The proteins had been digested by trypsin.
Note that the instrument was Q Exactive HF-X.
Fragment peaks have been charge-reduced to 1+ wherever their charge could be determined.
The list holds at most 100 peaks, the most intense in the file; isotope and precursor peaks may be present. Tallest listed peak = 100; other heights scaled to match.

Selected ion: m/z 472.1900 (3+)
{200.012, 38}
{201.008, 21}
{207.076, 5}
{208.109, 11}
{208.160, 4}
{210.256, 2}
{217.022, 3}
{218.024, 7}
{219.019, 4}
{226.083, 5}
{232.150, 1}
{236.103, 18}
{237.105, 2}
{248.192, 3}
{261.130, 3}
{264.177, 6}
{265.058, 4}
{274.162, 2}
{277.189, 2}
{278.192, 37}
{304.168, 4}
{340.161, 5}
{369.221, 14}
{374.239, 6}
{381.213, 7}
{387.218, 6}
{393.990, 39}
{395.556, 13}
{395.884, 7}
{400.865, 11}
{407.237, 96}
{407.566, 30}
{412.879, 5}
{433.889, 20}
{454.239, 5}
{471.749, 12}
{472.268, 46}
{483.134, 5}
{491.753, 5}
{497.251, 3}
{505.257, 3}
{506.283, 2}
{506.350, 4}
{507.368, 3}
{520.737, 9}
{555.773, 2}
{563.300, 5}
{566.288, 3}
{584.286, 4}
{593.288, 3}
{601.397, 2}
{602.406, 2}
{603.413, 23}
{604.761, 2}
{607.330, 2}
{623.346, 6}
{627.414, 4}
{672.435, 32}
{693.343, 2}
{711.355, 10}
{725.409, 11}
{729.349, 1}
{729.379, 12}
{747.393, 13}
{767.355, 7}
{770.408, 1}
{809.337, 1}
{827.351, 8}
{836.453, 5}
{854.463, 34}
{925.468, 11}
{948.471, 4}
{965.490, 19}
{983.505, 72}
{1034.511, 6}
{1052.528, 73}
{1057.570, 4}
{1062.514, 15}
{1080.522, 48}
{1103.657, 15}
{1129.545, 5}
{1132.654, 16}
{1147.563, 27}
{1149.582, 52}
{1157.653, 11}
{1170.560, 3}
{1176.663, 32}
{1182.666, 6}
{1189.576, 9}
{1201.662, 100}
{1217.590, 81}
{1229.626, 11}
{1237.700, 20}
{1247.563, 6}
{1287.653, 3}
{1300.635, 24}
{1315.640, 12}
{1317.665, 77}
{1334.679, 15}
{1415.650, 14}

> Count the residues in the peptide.
Peptide length = 11 residues.

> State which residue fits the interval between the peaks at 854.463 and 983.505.
The difference is 129.042, which corresponds to glutamate (E), residue mass 129.043.

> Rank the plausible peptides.
  S(ph)PS(ph)EER(+6)GHSTR(+6) (confidence 0.99)

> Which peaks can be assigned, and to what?
369.221 [y3]; 506.283 [y4]; 563.300 [y5]; 725.409 [y6]; 854.463 [y7]; 983.505 [y8]; 1247.563 [y10]; 265.058 [b2]; 264.177 [y2-H2O]; 836.453 [y7-H2O]; 965.490 [y8-H2O]; 1052.528 [y9-H3PO4]; 1149.582 [y10-H3PO4]

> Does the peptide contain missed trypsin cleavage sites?
None were missed.

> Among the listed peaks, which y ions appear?
y3, y4, y5, y6, y7, y8 and y10.

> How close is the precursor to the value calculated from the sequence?
Against the calculated m/z of 472.1899, the error is +0.3 ppm.